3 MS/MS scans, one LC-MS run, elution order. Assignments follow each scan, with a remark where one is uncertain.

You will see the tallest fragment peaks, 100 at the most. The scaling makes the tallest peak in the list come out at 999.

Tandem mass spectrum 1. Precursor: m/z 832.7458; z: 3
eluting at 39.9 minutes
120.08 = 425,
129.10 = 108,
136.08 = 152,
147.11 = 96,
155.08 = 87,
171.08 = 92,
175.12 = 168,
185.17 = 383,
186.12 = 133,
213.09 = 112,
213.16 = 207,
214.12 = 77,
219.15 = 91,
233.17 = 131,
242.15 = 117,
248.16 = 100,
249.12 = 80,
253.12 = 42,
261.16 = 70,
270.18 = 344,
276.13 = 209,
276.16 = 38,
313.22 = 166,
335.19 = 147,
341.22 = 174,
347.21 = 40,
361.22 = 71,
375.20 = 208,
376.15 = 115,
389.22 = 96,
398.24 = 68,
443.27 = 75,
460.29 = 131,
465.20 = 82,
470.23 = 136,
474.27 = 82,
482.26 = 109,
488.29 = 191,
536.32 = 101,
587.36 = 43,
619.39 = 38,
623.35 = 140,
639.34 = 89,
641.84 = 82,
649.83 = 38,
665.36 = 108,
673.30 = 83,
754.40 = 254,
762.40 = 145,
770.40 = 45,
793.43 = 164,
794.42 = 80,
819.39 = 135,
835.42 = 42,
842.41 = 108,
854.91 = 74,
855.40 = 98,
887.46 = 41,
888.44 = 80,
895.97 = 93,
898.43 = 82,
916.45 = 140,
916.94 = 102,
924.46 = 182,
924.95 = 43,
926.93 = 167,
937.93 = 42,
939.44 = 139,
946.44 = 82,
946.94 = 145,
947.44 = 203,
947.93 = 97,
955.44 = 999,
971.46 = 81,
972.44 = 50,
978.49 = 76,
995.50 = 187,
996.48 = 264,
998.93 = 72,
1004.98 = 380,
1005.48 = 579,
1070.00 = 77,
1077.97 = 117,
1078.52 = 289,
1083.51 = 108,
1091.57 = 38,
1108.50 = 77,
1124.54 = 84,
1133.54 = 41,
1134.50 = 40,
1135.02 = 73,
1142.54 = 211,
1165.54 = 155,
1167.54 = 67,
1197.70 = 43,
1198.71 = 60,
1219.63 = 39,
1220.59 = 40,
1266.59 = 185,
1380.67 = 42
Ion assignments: 955.44 [y_19(2+)] | 1005.48 [y_20(2+) isotope] | 120.08 [F immonium] | 185.17 [a_2] | 1004.98 [y_20(2+)] | 270.18 [b_3] | 1078.52 [y_21(2+)] | 754.40 [b_17-H2O(2+)] | 1142.54 [y_23(2+)] | 276.13 [int. GAF] | 375.20 [int. GAFV] | 213.16 [b_2] | 947.44 [y_19-NH3(2+) isotope] | 488.29 [b_5] | 1266.59 [y_11] | 341.22 [b_4] | 926.93 [y_18(2+)] | 313.22 [a_4] | 1165.54 [y_10] | 335.19 [y_3] | 946.94 [y_19-NH3(2+)] | 819.39 [y_15(2+)] | 460.29 [a_5] | 242.15 [int. LGA] | 482.26 [y_4] | 129.10 [y_1-H2O] | 248.16 [y_2] | 855.40 [y_16(2+) isotope] | 389.22 [int. LGAF] | 147.11 [y_1] | 946.44 [y_19-H2O(2+)] | 898.43 [y_17(2+)] | 971.46 [y_8] | 1070.00 [y_21-NH3(2+)] | 214.12 [int. VGG] | 854.91 [y_16(2+)] | 587.36 [b_6] | 1133.54 [y_23-H2O(2+)]
Best candidate: VLGAFVGGSAGNSLTGHNNNFFSTK
Match confidence: 99%
Elemental formula: C110H166N32O35
Explained intensity: 58%
Bond coverage: 16 of 24
Source protein: Ficolin-1 (FCN1, O00602)

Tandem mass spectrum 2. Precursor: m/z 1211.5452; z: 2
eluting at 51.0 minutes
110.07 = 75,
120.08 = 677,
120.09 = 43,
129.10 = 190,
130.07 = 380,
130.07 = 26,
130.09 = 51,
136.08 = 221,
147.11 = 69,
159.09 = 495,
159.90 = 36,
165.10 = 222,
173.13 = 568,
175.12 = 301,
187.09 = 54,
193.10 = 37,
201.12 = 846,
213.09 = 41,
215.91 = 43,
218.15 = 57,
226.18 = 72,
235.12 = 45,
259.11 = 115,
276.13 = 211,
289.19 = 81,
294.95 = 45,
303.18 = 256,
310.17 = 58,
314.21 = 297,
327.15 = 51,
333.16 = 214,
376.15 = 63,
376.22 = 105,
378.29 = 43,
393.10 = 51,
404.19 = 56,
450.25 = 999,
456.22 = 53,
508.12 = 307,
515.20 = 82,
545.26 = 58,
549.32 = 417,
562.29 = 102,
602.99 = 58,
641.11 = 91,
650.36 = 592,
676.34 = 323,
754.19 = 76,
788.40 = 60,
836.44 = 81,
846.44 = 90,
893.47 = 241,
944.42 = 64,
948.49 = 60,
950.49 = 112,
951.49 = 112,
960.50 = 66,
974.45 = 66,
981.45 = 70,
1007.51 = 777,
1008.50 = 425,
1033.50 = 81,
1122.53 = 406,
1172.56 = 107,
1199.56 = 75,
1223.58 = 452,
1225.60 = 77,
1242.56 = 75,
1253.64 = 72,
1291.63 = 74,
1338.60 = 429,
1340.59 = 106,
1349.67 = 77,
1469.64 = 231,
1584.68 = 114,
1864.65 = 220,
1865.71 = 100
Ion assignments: 450.25 [y_3] | 201.12 [int. TV] | 1007.51 [y_9] | 120.08 [F immonium] | 650.36 [y_5] | 173.13 [int. TV-CO] | 159.09 [W immonium] | 1223.58 [y_11] | 549.32 [y_4] | 1122.53 [y_10] | 175.12 [y_1] | 303.18 [y_2] | 893.47 [y_7] | 136.08 [Y immonium] | 276.13 [int. FQ] | 950.49 [y_8] | 951.49 [y_8 isotope] | 836.44 [y_6] | 456.22 [b_4-H2O]
Best candidate: (+42.01)-GFQVYC(+57.02)DMRTDGGGWTVFQR
Match confidence: 90%
Elemental formula: C106H152N30O32S2
Explained intensity: 55%
Bond coverage: 11 of 19
Source protein: Fibrinogen C domain-containing protein 1 (FIBCD1, Q8N539)

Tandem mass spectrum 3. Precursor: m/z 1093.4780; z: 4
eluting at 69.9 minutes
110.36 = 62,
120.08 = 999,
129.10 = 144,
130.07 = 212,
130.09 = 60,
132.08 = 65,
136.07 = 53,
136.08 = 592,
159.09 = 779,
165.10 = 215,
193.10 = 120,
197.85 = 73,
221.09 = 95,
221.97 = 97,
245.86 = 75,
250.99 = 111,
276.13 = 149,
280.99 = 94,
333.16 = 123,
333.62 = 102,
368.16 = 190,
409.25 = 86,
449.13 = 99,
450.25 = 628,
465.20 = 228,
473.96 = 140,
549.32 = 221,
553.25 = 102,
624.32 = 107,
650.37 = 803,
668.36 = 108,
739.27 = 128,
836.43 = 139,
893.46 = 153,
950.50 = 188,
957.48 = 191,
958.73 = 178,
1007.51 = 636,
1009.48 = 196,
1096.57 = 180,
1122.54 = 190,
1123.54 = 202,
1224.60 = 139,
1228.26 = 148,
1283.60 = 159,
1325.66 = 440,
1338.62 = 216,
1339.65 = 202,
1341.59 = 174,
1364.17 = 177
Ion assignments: 120.08 [F immonium] | 650.37 [y_5] | 159.09 [W immonium] | 1007.51 [y_9] | 450.25 [y_3] | 136.08 [Y immonium] | 549.32 [y_4] | 1123.54 [y_10 isotope] | 1122.54 [y_10] | 950.50 [y_8] | 893.46 [y_7] | 276.13 [int. FQ] | 836.43 [y_6] | 333.16 [int. GFQ]
Best candidate: (+42.01)-SGQQDDGVYSVFPTHYPAGFQVYC(+57.02)DMRTDGGGWTVFQR
Match confidence: 60%

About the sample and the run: This one is from Homo sapiens. Fragmentation | HCD.